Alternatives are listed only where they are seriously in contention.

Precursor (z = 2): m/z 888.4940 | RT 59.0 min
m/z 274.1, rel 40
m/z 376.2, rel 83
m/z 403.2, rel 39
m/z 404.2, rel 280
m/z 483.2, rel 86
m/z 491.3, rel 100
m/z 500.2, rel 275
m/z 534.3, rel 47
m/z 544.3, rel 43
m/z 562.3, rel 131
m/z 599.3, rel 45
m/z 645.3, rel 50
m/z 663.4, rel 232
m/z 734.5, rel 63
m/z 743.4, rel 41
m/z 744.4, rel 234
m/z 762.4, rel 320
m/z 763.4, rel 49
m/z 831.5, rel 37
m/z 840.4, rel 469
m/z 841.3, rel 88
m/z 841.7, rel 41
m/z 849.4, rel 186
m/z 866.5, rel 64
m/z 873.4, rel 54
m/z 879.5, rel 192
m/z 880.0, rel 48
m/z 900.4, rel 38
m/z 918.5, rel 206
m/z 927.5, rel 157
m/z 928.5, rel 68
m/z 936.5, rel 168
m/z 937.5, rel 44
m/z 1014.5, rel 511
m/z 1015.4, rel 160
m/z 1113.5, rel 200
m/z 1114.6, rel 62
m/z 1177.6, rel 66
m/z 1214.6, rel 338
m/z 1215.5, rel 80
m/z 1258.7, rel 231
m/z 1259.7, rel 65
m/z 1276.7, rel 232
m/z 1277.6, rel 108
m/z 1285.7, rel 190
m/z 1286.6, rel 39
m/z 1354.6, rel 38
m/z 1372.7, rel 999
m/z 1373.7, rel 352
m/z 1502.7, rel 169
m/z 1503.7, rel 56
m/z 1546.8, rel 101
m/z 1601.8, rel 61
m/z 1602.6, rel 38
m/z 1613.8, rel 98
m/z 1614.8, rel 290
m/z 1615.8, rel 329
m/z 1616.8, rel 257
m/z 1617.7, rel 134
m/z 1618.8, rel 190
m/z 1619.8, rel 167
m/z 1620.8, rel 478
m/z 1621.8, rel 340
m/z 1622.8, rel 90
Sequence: [TMTpro]-VSATVSSPGSVPEVR - very strong, 99%
Modifications: a TMTpro tag on the N-terminus | Molecular formula: C70[13C]7H131N19[15N]2O26 | Calculated monoisotopic mass: 1774.9750 Da | Precursor error: -0.9 ppm | Matched intensity: 70% | Backbone bonds with an ion: 13 of 14 | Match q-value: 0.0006 | Observed mass: 1774.973 Da
Fragment matches:
y2	274.1
y3	403.2
y4	500.2
y5	599.3
y7	743.4
y8	840.4
y9	927.5
y10	1014.5
y11	1113.5
y12	1214.6
y13	1285.7
y14	1372.7
b1	404.2
b2	491.3
b3	562.3
b4	663.4
b5	762.4
b6	849.4
b7	936.5
b10	1177.6
b11	1276.7
b13	1502.7
b14	1601.8
y4-NH3	483.2
y14-H2O	1354.6
b3-H2O	544.3
b4-H2O	645.3
b5-H2O	744.4
b6-H2O	831.5
b7-H2O	918.5
b11-H2O	1258.7
a1	376.2
a3	534.3
a5	734.5
p-H2O^2	879.5
b5 M+1	763.4
y8 M+1	841.3
y9 M+1	928.5
b7 M+1	937.5
y10 M+1	1015.4
y11 M+1	1114.6
y12 M+1	1215.5
b11 M+1	1277.6
y13 M+1	1286.6
b13 M+1	1503.7
b14 M+1	1602.6

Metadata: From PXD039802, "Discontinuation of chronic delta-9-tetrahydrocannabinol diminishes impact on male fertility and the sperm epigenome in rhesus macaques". Source organism: Macaca mulatta. Peptides were produced with trypsin as the protease. Measurements were performed with Orbitrap Fusion as the instrument. Fragment masses are of low resolution, good to about 0.5 m/z.